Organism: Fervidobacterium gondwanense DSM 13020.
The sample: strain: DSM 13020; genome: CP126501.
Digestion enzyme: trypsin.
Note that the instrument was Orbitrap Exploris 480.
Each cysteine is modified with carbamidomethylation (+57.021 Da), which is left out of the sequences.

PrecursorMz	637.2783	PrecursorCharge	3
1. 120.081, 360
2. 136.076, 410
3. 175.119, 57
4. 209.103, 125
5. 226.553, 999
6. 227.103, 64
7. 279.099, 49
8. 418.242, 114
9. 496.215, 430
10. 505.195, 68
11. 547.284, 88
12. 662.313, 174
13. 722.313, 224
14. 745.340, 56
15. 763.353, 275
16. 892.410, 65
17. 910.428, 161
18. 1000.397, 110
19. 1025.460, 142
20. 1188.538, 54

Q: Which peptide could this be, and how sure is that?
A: HATGEPEYDFTDESGVR
How sure: very strong

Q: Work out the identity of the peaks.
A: b5 at 496.215, imm Y at 136.076, imm F at 120.081, y7 at 763.353, b7 at 722.313, y6 at 662.313, y8 at 910.428, y9 at 1025.460, b2 at 209.103, y4 at 418.242, b9 at 1000.397, y5 at 547.284, int. PEYD at 505.195, y8-H2O at 892.410, int. EP at 227.103, y1 at 175.119, y7-H2O at 745.340, int. YD at 279.099